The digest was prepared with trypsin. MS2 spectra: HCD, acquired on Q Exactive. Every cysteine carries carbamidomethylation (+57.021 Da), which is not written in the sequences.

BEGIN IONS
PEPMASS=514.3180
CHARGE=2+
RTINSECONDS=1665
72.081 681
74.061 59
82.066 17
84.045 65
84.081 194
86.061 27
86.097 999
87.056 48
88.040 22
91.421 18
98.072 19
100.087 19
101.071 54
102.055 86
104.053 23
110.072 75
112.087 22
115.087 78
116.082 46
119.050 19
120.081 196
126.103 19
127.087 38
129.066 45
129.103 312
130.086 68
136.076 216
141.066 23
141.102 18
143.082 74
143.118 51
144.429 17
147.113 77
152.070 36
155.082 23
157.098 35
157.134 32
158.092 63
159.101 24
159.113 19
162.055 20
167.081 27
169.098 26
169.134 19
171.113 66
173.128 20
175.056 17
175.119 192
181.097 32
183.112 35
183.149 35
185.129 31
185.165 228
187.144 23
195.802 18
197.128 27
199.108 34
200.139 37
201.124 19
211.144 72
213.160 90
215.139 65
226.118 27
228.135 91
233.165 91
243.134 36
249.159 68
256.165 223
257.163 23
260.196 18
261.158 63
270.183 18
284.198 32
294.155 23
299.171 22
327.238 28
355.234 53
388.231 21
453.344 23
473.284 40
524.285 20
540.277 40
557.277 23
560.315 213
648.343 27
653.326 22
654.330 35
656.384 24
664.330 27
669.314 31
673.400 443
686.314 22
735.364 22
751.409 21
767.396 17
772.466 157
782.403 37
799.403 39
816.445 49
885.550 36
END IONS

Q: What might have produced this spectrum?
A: AALVLSQAVR
Reliability: very high

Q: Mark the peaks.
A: V immonium 72.081; Q-17 immonium 84.045; L/I immonium 86.097; Q immonium 101.071; R-17 immonium 112.087; a2 115.087; b2 143.082; internal-AV-28 143.118; internal-AL-28 157.134; y1-17 158.092; internal-AV 171.113; internal-LS-28 173.128; y1 175.119; internal-LS-18 183.112; internal-AL 185.129; internal-LV-28 185.165; internal-LS 201.124; internal-LV 213.160; b3 256.165; y2-17 257.163; internal-ALV 284.198; internal-QAV 299.171; a4 327.238; b4 355.234; y4 473.284; y5 560.315; y6 673.400; y7 772.466; y8 885.550

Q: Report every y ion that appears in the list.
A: y1, y4, y5, y6, y7 and y8.